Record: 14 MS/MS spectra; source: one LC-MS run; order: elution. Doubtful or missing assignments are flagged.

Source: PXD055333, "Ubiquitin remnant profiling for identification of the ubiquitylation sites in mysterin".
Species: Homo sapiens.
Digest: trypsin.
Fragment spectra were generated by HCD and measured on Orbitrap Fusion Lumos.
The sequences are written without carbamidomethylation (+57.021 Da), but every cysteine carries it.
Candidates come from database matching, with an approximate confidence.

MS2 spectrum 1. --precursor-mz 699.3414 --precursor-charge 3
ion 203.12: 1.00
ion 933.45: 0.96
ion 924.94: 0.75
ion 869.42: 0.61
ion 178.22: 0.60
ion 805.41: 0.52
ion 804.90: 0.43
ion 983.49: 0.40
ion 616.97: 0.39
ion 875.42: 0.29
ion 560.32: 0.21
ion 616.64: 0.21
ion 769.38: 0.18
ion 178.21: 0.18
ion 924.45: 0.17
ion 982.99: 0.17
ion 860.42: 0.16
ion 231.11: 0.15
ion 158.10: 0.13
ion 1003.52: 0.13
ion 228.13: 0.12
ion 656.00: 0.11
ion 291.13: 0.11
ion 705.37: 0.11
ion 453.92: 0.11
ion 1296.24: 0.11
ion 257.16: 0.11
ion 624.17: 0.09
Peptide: MVQEAEK(+114.04)YKAEDEKQR
Certainty: 0.95
Not ruled out: n/a
Molecular formula: C87H142N26O32S
Matched intensity: 69%
Backbone bonds with an ion: 8 of 15
Explained peaks: 560.32 = y4, 875.42 = y7, 1003.52 = y8, 769.38 = y11++, 804.90 = y12++, 869.42 = y13++, 933.45 = y14++, 982.99 = y15++, 231.11 = b2, 860.42 = y13-H2O++, 924.45 = y14-H2O++, 924.94 = y14-NH3++, 203.12 = a2, 228.13 = internal-VQ, 805.41 = y12++ isotope

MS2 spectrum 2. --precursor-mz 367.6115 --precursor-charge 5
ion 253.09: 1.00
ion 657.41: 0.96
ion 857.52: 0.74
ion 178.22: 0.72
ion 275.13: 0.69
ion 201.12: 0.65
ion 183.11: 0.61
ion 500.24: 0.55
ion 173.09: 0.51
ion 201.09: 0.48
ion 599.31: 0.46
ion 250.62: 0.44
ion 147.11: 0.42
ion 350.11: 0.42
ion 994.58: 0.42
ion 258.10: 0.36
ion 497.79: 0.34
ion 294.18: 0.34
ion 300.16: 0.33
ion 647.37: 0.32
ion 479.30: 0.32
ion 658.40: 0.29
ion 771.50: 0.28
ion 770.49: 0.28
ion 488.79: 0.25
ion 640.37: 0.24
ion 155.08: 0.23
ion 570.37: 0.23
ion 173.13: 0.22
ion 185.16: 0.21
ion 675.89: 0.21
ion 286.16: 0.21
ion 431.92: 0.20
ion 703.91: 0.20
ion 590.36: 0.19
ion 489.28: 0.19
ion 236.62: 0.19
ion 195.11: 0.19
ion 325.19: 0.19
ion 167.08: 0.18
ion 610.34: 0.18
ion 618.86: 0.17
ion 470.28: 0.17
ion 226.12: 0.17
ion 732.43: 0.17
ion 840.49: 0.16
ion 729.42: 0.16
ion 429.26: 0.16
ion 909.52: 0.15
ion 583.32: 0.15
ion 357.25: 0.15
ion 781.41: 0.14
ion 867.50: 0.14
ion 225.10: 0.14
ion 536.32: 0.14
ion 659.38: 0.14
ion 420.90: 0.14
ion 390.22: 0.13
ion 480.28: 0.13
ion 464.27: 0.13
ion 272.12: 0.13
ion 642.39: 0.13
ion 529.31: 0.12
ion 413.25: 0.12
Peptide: AAEVLNK(+114.04)HSLSGRPLK
Certainty: 0.99
Not ruled out: n/a
Molecular formula: C79H136N26O24
Matched intensity: 25%
Backbone bonds with an ion: 10 of 15
Explained peaks: 147.11 = y1, 357.25 = y3, 570.37 = y5, 657.41 = y6, 770.49 = y7, 857.52 = y8, 429.26 = y8++, 994.58 = y9, 497.79 = y9++, 618.86 = y10++, 732.43 = y12++, 272.12 = b3, 840.49 = y8-NH3, 488.79 = y9-H2O++, 489.28 = y9-NH3++

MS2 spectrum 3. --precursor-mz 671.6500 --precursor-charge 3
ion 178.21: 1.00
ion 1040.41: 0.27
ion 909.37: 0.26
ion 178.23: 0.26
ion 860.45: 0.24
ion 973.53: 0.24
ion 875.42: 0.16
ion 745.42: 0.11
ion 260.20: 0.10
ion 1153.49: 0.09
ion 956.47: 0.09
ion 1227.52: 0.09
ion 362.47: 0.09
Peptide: TYDRDNSGMIDK(+114.04)NELK
Certainty: 0.90
Not ruled out: n/a
Molecular formula: C82H133N25O32S
Matched intensity: 44%
Backbone bonds with an ion: 5 of 15
Explained peaks: 260.20 = y2, 745.42 = y5, 860.45 = y6, 973.53 = y7, 909.37 = b8, 1040.41 = b9, 1153.49 = b10

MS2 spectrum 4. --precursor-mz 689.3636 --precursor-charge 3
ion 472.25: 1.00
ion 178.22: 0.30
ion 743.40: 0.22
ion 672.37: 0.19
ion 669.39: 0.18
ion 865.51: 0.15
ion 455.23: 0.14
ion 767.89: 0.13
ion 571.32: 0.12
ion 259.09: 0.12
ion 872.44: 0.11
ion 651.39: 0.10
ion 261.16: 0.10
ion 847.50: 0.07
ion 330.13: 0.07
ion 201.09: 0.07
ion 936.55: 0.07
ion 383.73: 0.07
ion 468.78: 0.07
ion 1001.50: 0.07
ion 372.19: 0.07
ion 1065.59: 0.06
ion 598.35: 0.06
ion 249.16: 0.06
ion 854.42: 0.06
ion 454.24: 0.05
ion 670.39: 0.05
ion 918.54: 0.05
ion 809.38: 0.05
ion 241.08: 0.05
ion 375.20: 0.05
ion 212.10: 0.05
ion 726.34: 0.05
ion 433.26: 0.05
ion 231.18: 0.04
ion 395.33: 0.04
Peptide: EK(+114.04)LIAPVAEEEATVPNNK
Certainty: 0.99
Not ruled out: n/a
Molecular formula: C89H148N24O32
Matched intensity: 82%
Backbone bonds with an ion: 14 of 17
Explained peaks: 261.16 = y2, 375.20 = y3, 472.25 = y4, 571.32 = y5, 672.37 = y6, 743.40 = y7, 872.44 = y8, 1001.50 = y9, 372.19 = b2, 598.35 = b4, 669.39 = b5, 383.73 = b6++, 865.51 = b7, 433.26 = b7++, 936.55 = b8, 468.78 = b8++, 1065.59 = b9, 454.24 = y4-H2O, 455.23 = y4-NH3, 726.34 = y14-NH3++, 651.39 = b5-H2O, 847.50 = b7-H2O, 918.54 = b8-H2O, 201.09 = internal-AE, 212.10 = internal-PN, 241.08 = internal-EE-H2O, 259.09 = internal-EE, 330.13 = internal-AEE

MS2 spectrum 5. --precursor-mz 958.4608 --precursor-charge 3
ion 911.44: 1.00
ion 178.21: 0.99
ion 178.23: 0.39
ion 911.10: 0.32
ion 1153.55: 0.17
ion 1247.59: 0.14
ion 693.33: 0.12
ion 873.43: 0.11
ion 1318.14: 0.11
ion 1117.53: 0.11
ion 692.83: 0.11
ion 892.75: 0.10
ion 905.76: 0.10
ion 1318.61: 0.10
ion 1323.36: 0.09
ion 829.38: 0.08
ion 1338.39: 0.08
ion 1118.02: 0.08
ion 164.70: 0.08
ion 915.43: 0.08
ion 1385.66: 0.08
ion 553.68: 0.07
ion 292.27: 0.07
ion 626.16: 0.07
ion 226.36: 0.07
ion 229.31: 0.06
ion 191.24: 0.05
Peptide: AAPSK(+114.04)ACMLTTATAHDGDVNVISWSR
Certainty: 0.60
Not ruled out: n/a
Explained peaks: 1247.59 = y11, 692.83 = y12++, 915.43 = y17++, 1117.53 = y20++, 911.10 = y24+++, 693.33 = y12++ isotope, 911.44 = y24+++ isotope

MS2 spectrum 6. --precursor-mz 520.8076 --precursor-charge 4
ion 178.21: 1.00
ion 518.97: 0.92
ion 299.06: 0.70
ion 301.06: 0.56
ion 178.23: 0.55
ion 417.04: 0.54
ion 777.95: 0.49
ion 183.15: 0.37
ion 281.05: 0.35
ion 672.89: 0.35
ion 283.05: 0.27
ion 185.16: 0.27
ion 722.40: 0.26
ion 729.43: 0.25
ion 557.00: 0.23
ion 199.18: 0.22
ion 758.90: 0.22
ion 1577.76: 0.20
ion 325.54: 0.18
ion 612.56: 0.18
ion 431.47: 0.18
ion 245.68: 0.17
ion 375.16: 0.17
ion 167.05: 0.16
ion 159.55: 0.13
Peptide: EAVILPIKFPHLFTGK(+114.04)R
Certainty: 0.60
Not ruled out: EAVILPIK(+114.04)FPHLFTGKR (prob. 0.30)
Explained peaks (first sequence): 722.40 = y5, 672.89 = y10++, 729.43 = y11++, 777.95 = y12++, 518.97 = y12+++

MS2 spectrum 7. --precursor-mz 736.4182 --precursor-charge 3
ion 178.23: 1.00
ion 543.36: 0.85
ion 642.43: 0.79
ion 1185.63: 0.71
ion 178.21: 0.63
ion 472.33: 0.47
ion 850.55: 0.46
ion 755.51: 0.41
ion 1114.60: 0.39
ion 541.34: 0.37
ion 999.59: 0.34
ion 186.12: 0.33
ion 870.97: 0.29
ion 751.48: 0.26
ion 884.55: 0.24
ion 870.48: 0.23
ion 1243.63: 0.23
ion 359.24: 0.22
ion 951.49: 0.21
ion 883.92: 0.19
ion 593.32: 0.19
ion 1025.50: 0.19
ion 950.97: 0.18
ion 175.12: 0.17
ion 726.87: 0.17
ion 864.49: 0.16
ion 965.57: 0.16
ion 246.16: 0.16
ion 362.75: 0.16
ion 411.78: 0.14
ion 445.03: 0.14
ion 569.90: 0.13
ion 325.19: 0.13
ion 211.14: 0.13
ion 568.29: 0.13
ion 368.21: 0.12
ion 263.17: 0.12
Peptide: KGK(+114.04)LPIVNEDDELVAIIAR
Certainty: 0.80
Not ruled out: K(+114.04)GKLPIVNEDDELVAIIAR (prob. 0.20)
Explained peaks (first sequence): 175.12 = y1, 246.16 = y2, 359.24 = y3, 472.33 = y4, 543.36 = y5, 642.43 = y6, 755.51 = y7, 884.55 = y8, 999.59 = y9, 1114.60 = y10, 1243.63 = y11, 186.12 = b2, 541.34 = b4, 751.48 = b6, 850.55 = b7, 726.87 = b12++, 211.14 = internal-LP

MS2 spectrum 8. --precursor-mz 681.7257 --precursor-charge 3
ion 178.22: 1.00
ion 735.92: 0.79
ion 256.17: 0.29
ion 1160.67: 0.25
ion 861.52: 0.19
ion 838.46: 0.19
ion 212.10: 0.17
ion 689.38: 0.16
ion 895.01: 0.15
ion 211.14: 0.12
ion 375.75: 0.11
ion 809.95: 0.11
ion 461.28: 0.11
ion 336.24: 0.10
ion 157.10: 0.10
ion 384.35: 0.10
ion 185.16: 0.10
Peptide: VGVIGFPNVGK(+114.04)SSIINSLK
Certainty: 0.90
Not ruled out: n/a
Molecular formula: C92H155N25O27
Matched intensity: 47%
Backbone bonds with an ion: 6 of 18
Explained peaks: 461.28 = y4, 861.52 = y8, 1160.67 = y10, 735.92 = y13++, 157.10 = b2, 256.17 = b3, 212.10 = internal-PN

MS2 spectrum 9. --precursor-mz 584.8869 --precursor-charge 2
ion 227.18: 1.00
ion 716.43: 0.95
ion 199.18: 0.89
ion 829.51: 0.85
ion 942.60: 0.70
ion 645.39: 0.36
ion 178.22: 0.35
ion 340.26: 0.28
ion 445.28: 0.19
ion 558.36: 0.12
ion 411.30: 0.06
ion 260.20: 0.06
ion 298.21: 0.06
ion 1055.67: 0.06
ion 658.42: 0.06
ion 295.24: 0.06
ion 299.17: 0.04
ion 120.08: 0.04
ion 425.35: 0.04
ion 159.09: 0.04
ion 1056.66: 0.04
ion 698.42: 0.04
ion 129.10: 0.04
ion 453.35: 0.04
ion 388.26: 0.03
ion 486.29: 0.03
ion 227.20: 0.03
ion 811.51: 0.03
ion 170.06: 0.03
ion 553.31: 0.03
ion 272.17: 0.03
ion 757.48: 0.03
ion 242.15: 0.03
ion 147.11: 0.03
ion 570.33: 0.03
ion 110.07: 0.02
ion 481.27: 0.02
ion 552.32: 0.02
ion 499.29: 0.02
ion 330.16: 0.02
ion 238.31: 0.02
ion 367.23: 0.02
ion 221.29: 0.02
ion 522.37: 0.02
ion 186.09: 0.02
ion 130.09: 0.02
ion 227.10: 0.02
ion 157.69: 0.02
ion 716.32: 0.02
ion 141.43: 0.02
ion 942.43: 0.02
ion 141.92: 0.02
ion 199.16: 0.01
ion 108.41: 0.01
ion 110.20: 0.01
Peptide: LLIIASIGQLK
Certainty: 0.99
Not ruled out: n/a
Molecular formula: C55H101N13O14
Matched intensity: 84%
Backbone bonds with an ion: 10 of 10
Explained peaks: 147.11 = y1, 260.20 = y2, 388.26 = y3, 445.28 = y4, 558.36 = y5, 645.39 = y6, 716.43 = y7, 829.51 = y8, 942.60 = y9, 1055.67 = y10, 227.18 = b2, 340.26 = b3, 453.35 = b4, 129.10 = y1-H2O, 130.09 = y1-NH3, 698.42 = y7-H2O, 811.51 = y8-H2O, 199.18 = a2, 425.35 = a4, 186.09 = internal-GQ, 242.15 = internal-QL, 298.21 = internal-IIA, 299.17 = internal-IGQ, 411.30 = internal-LIIA

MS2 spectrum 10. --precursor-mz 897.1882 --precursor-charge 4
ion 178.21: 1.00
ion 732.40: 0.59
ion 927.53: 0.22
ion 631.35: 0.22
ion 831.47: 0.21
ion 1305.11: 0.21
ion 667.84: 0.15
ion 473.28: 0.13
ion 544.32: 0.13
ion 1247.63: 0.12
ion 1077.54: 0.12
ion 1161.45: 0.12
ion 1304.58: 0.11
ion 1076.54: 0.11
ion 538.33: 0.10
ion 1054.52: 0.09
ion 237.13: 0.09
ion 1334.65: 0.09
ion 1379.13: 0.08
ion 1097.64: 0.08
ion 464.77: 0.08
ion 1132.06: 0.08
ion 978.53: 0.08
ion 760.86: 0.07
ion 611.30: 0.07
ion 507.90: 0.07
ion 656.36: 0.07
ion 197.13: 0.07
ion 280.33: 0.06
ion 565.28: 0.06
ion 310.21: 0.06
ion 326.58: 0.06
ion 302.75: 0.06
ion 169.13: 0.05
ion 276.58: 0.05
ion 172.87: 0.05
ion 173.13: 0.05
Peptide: VHLAEK(+114.04)GDGAELIWDKDDPSAMDFVTSAANLR
Certainty: 0.90
Not ruled out: n/a
Molecular formula: C155H241N43O53S
Matched intensity: 36%
Backbone bonds with an ion: 8 of 31
Explained peaks: 473.28 = y4, 544.32 = y5, 631.35 = y6, 732.40 = y7, 831.47 = y8, 237.13 = b2, 611.30 = b11++, 667.84 = b12++, 1076.54 = y10-NH3, 1077.54 = y10-NH3 isotope

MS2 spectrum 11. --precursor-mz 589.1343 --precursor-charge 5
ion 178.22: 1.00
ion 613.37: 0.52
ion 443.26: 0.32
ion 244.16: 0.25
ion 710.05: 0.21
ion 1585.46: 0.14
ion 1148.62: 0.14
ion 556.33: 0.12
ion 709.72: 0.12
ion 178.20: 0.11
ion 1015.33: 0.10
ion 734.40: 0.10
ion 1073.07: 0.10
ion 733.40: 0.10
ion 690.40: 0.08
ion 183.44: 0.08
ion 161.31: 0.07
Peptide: EIK(+114.04)EVIELPVKHPELFEALGIAQPK
Certainty: 0.45
Not ruled out: EIKEVIELPVK(+114.04)HPELFEALGIAQPK (prob. 0.15)
Explained peaks (first sequence): 244.16 = y2, 443.26 = y4, 556.33 = y5, 613.37 = y6, 1073.07 = b17++, 1148.62 = b9-NH3

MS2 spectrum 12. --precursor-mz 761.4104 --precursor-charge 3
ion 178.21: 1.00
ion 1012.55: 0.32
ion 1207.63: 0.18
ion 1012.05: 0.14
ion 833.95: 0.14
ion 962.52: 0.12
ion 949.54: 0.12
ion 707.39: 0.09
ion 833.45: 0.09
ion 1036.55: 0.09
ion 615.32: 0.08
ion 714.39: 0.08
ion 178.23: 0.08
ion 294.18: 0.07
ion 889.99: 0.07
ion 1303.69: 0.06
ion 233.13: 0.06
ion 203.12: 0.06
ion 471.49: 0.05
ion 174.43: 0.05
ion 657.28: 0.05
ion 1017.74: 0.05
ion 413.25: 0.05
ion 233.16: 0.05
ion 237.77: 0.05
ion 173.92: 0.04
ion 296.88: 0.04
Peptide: GLK(+114.04)MAVTFIGNSTAIQELFK
Certainty: 0.90
Not ruled out: n/a
Molecular formula: C103H168N26O30S
Matched intensity: 26%
Backbone bonds with an ion: 8 of 19
Explained peaks: 294.18 = y2, 949.54 = y8, 1036.55 = y9, 1207.63 = y11, 413.25 = b3, 615.32 = b5, 714.39 = b6, 962.52 = b8, 1303.69 = y12-NH3

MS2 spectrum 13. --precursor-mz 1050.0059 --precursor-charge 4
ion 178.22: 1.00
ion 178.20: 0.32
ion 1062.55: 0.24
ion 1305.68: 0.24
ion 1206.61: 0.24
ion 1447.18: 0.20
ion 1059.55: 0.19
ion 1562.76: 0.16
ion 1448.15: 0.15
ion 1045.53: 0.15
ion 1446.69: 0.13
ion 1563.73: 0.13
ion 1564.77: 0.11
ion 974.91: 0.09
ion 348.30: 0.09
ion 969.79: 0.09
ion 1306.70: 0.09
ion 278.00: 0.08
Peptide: KIGYNPDTVAFVPISGWNGDNM(+15.99)LEPSANMPWFK(+114.04)GWK
Certainty: 0.55
Not ruled out: KIGYNPDTVAFVPISGWNGDNMLEPSANM(+15.99)PWFK(+114.04)GWK (prob. 0.05)
Explained peaks (first sequence): 1062.55 = y7, 1562.76 = y12, 1206.61 = b11, 1305.68 = b12

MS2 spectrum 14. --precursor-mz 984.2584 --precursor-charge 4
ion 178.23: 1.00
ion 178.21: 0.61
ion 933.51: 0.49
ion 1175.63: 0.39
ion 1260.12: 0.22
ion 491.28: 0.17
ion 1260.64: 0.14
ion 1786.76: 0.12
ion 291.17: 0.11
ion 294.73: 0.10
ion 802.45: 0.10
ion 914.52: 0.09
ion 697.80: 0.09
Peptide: SVVTSIFGVK(+114.04)NTELAVFHDETEIQNQTDLLSLSGK
Certainty: 0.60
Not ruled out: n/a
Explained peaks: 291.17 = y3, 491.28 = y5, 933.51 = y9, 1175.63 = y11